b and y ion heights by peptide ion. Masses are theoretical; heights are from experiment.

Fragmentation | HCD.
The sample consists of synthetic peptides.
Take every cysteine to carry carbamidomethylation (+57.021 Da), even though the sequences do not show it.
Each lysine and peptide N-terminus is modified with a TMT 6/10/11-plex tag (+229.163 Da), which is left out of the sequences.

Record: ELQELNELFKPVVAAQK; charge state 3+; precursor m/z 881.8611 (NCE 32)
productMz:359.213; rel:14; ion:b1
productMz:376.276; rel:9; ion:y1
productMz:471.303; rel:2; ion:y7^2
productMz:472.297; rel:7; ion:b2
productMz:504.334; rel:7; ion:y2
productMz:575.371; rel:9; ion:y3
productMz:600.355; rel:7; ion:b3
productMz:646.409; rel:16; ion:y4
productMz:649.932; rel:16; ion:y8^2
productMz:723.466; rel:11; ion:y9^2
productMz:729.398; rel:9; ion:b4
productMz:745.477; rel:11; ion:y5
productMz:780.008; rel:11; ion:y10^2
productMz:842.482; rel:7; ion:b5
productMz:844.545; rel:7; ion:y6
productMz:851.993; rel:100; ion:b10^2
productMz:900.519; rel:2; ion:b11^2
productMz:901.551; rel:7; ion:y12^2
productMz:941.598; rel:55; ion:y7
productMz:950.053; rel:11; ion:b12^2
productMz:956.525; rel:5; ion:b6
productMz:958.093; rel:7; ion:y13^2
productMz:999.587; rel:11; ion:b13^2
productMz:1022.614; rel:5; ion:y14^2
productMz:1035.106; rel:7; ion:b14^2
productMz:1070.625; rel:5; ion:b15^2
productMz:1085.568; rel:7; ion:b7
productMz:1086.643; rel:7; ion:y15^2
productMz:1134.654; rel:2; ion:b16^2
productMz:1143.185; rel:7; ion:y16^2
productMz:1198.652; rel:5; ion:b8
productMz:1345.720; rel:5; ion:b9

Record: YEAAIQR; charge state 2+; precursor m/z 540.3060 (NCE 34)
productMz:175.119; rel:99; ion:y1
productMz:303.178; rel:6; ion:y2
productMz:393.234; rel:18; ion:b1
productMz:487.299; rel:5; ion:y4
productMz:522.276; rel:35; ion:b2
productMz:558.336; rel:39; ion:y5
productMz:593.313; rel:33; ion:b3
productMz:664.350; rel:100; ion:b4
productMz:687.378; rel:21; ion:y6
productMz:777.434; rel:61; ion:b5
productMz:905.493; rel:34; ion:b6

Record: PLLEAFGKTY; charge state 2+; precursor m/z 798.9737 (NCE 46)
productMz:327.223; rel:12; ion:b1
productMz:440.307; rel:100; ion:b2
productMz:553.391; rel:56; ion:b3
productMz:640.387; rel:13; ion:y3
productMz:682.434; rel:88; ion:b4
productMz:697.408; rel:25; ion:y4
productMz:753.471; rel:40; ion:b5
productMz:844.477; rel:18; ion:y5
productMz:900.539; rel:14; ion:b6
productMz:915.514; rel:15; ion:y6
productMz:957.561; rel:9; ion:b7
productMz:1044.556; rel:11; ion:y7
productMz:1157.640; rel:9; ion:y8

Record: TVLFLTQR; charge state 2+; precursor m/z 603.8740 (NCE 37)
productMz:175.119; rel:81; ion:y1
productMz:303.178; rel:8; ion:y2
productMz:331.218; rel:39; ion:b1
productMz:404.225; rel:7; ion:y3
productMz:430.286; rel:43; ion:b2
productMz:517.309; rel:7; ion:y4
productMz:543.370; rel:67; ion:b3
productMz:664.378; rel:20; ion:y5
productMz:690.439; rel:100; ion:b4
productMz:777.462; rel:32; ion:y6
productMz:803.523; rel:50; ion:b5
productMz:876.530; rel:36; ion:y7
productMz:904.570; rel:19; ion:b6
productMz:1032.629; rel:15; ion:b7

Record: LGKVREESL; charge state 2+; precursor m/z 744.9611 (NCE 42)
productMz:132.102; rel:7; ion:y1
productMz:219.134; rel:12; ion:y2
productMz:343.254; rel:100; ion:b1
productMz:400.276; rel:32; ion:b2
productMz:428.805; rel:21; ion:b4^2
productMz:506.855; rel:57; ion:b5^2
productMz:571.377; rel:30; ion:b6^2
productMz:573.838; rel:19; ion:y8^2
productMz:633.320; rel:38; ion:y5
productMz:635.898; rel:84; ion:b7^2
productMz:679.414; rel:39; ion:b8^2
productMz:732.389; rel:29; ion:y6
productMz:757.534; rel:22; ion:b3
productMz:856.602; rel:20; ion:b4
productMz:1089.646; rel:10; ion:y7
productMz:1146.668; rel:96; ion:y8

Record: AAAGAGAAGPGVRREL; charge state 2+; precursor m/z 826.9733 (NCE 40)
productMz:301.207; rel:54; ion:b1
productMz:372.244; rel:44; ion:b2
productMz:417.246; rel:14; ion:y3
productMz:443.282; rel:23; ion:b3
productMz:500.303; rel:21; ion:b4
productMz:541.807; rel:1; ion:y11^2
productMz:571.340; rel:14; ion:b5
productMz:573.347; rel:2; ion:y4
productMz:605.836; rel:2; ion:y13^2
productMz:618.854; rel:6; ion:b13^2
productMz:628.362; rel:16; ion:b6
productMz:641.355; rel:2; ion:y14^2
productMz:672.415; rel:2; ion:y5
productMz:676.873; rel:2; ion:y15^2
productMz:696.905; rel:16; ion:b14^2
productMz:699.399; rel:21; ion:b7
productMz:761.426; rel:12; ion:b15^2
productMz:770.436; rel:86; ion:b8
productMz:826.489; rel:6; ion:y7
productMz:827.457; rel:100; ion:b9
productMz:883.511; rel:4; ion:y8
productMz:954.548; rel:3; ion:y9
productMz:981.531; rel:5; ion:b11
productMz:1025.585; rel:1; ion:y10
productMz:1080.600; rel:5; ion:b12
productMz:1082.607; rel:6; ion:y11
productMz:1153.644; rel:2; ion:y12
productMz:1210.665; rel:5; ion:y13
productMz:1236.701; rel:3; ion:b13
productMz:1281.702; rel:3; ion:y14
productMz:1352.739; rel:5; ion:y15

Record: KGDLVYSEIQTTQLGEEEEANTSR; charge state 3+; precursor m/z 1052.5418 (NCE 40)
productMz:175.119; rel:18; ion:y1
productMz:262.151; rel:6; ion:y2
productMz:363.199; rel:5; ion:y3
productMz:380.242; rel:100; ion:b3^2
productMz:436.784; rel:38; ion:b4^2
productMz:477.242; rel:4; ion:y4
productMz:486.318; rel:54; ion:b5^2
productMz:548.279; rel:22; ion:y5
productMz:567.850; rel:39; ion:b6^2
productMz:587.428; rel:8; ion:b1
productMz:611.366; rel:37; ion:b7^2
productMz:675.887; rel:65; ion:b8^2
productMz:677.321; rel:12; ion:y6
productMz:732.429; rel:15; ion:b9^2
productMz:759.477; rel:37; ion:b3
productMz:796.458; rel:9; ion:b10^2
productMz:806.364; rel:13; ion:y7
productMz:872.561; rel:20; ion:b4
productMz:935.406; rel:12; ion:y8
productMz:971.629; rel:23; ion:b5
productMz:1064.449; rel:5; ion:y9
productMz:1121.471; rel:36; ion:y10
productMz:1134.692; rel:12; ion:b6
productMz:1175.631; rel:2; ion:b17^2
productMz:1221.724; rel:8; ion:b7
productMz:1234.555; rel:18; ion:y11
productMz:1350.767; rel:17; ion:b8
productMz:1362.613; rel:4; ion:y12
productMz:1463.661; rel:6; ion:y13
productMz:1564.708; rel:5; ion:y14

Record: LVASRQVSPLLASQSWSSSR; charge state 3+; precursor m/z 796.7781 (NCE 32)
productMz:175.119; rel:38; ion:y1
productMz:262.151; rel:15; ion:y2
productMz:343.254; rel:54; ion:b1
productMz:349.183; rel:15; ion:y3
productMz:378.750; rel:54; ion:b5^2
productMz:419.196; rel:8; ion:y7^2
productMz:436.215; rel:23; ion:y4
productMz:442.323; rel:31; ion:b2
productMz:442.779; rel:15; ion:b6^2
productMz:492.314; rel:15; ion:b7^2
productMz:513.360; rel:15; ion:b3
productMz:535.830; rel:69; ion:b8^2
productMz:600.392; rel:8; ion:b4
productMz:622.294; rel:23; ion:y5
productMz:640.898; rel:85; ion:b10^2
productMz:659.841; rel:15; ion:y12^2
productMz:697.440; rel:100; ion:b11^2
productMz:709.326; rel:31; ion:y6
productMz:732.959; rel:85; ion:b12^2
productMz:776.475; rel:38; ion:b13^2
productMz:837.385; rel:23; ion:y7
productMz:840.504; rel:31; ion:b14^2
productMz:884.020; rel:38; ion:b15^2
productMz:924.417; rel:46; ion:y8
productMz:974.006; rel:31; ion:y18^2
productMz:977.060; rel:8; ion:b16^2
productMz:995.454; rel:62; ion:y9
productMz:1023.540; rel:46; ion:y19^2
productMz:1107.608; rel:8; ion:b19^2
productMz:1108.538; rel:38; ion:y10
productMz:1318.675; rel:31; ion:y12
productMz:1405.707; rel:15; ion:y13

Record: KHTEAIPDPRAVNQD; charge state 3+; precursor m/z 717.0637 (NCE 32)
productMz:294.218; rel:1; ion:b1^2
productMz:362.747; rel:4; ion:b2^2
productMz:413.271; rel:4; ion:b3^2
productMz:477.792; rel:18; ion:b4^2
productMz:513.311; rel:42; ion:b5^2
productMz:569.853; rel:46; ion:b6^2
productMz:587.428; rel:2; ion:b1
productMz:675.893; rel:100; ion:b8^2
productMz:799.406; rel:98; ion:y7
productMz:1011.485; rel:4; ion:y9
productMz:1025.614; rel:1; ion:b5
productMz:1138.698; rel:1; ion:b6

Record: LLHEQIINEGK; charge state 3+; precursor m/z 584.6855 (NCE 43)
productMz:297.202; rel:72; ion:b3^2
productMz:343.254; rel:38; ion:b1
productMz:361.724; rel:76; ion:b4^2
productMz:376.276; rel:14; ion:y1
productMz:425.753; rel:98; ion:b5^2
productMz:433.297; rel:47; ion:y2
productMz:456.338; rel:100; ion:b2
productMz:482.295; rel:4; ion:b6^2
productMz:562.340; rel:19; ion:y3
productMz:593.397; rel:39; ion:b3
productMz:676.383; rel:35; ion:y4
productMz:722.440; rel:34; ion:b4
productMz:789.467; rel:15; ion:y5
productMz:850.498; rel:7; ion:b5
productMz:902.551; rel:2; ion:y6

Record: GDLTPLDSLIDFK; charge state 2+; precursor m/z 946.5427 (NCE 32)
productMz:287.192; rel:5; ion:b1
productMz:376.276; rel:22; ion:y1
productMz:402.219; rel:56; ion:b2
productMz:515.303; rel:33; ion:b3
productMz:523.344; rel:100; ion:y2
productMz:616.350; rel:81; ion:b4
productMz:638.371; rel:28; ion:y3
productMz:638.871; rel:2; ion:y9^2
productMz:751.455; rel:12; ion:y4
productMz:826.487; rel:9; ion:b6
productMz:864.539; rel:5; ion:y5
productMz:941.514; rel:50; ion:b7
productMz:951.571; rel:45; ion:y6
productMz:1028.546; rel:8; ion:b8
productMz:1066.598; rel:9; ion:y7
productMz:1141.630; rel:10; ion:b9
productMz:1179.682; rel:3; ion:y8
productMz:1254.714; rel:9; ion:b10
productMz:1276.735; rel:50; ion:y9
productMz:1369.741; rel:33; ion:b11
productMz:1377.783; rel:8; ion:y10
productMz:1490.867; rel:9; ion:y11
productMz:1516.810; rel:3; ion:b12
productMz:1605.894; rel:2; ion:y12

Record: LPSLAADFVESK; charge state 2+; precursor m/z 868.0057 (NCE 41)
productMz:343.254; rel:100; ion:b1
productMz:376.276; rel:28; ion:y1
productMz:440.307; rel:4; ion:b2
productMz:463.308; rel:47; ion:y2
productMz:527.339; rel:15; ion:b3
productMz:592.350; rel:31; ion:y3
productMz:640.423; rel:12; ion:b4
productMz:691.419; rel:16; ion:y4
productMz:711.460; rel:10; ion:b5
productMz:782.497; rel:4; ion:b6
productMz:838.487; rel:24; ion:y5
productMz:897.524; rel:17; ion:b7
productMz:953.514; rel:9; ion:y6
productMz:1024.551; rel:9; ion:y7
productMz:1044.593; rel:5; ion:b8
productMz:1095.588; rel:7; ion:y8
productMz:1143.661; rel:2; ion:b9
productMz:1208.672; rel:2; ion:y9
productMz:1272.704; rel:2; ion:b10
productMz:1295.704; rel:2; ion:y10
productMz:1392.757; rel:10; ion:y11